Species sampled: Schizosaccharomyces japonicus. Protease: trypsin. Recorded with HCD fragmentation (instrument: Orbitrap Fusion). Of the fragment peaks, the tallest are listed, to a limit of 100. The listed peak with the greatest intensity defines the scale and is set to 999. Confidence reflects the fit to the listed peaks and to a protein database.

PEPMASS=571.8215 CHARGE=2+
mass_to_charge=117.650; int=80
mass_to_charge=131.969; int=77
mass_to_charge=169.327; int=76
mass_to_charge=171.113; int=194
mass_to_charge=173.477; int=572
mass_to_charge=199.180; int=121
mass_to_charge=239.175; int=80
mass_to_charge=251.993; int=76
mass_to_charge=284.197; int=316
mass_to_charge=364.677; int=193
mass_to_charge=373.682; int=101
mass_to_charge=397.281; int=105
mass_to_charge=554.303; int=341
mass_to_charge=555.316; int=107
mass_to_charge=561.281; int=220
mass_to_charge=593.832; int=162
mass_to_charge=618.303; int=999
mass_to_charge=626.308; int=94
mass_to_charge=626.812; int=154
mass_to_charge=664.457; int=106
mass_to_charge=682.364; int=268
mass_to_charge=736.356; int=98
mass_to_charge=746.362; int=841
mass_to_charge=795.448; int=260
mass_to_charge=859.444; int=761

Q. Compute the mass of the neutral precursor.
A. Neutral mass: 1141.628 Da; formula: (m/z − 1.00728) × 2.

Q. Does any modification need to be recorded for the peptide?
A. Yep: oxidation on M8.

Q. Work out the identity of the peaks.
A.
y5: 561.28
y6: 618.30
y7: 746.36
y7 2+: 373.68
y8: 859.44
b2: 171.11
b3: 284.20
b4: 397.28
y6-CH4SO: 554.30
y7-CH4SO: 682.36
y8-CH4SO: 795.45

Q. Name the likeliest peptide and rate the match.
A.
  VAILQGPM(+15.99)AAR	0.99

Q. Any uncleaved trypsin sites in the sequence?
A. No missed cleavages.

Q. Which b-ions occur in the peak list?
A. b2, b3 and b4.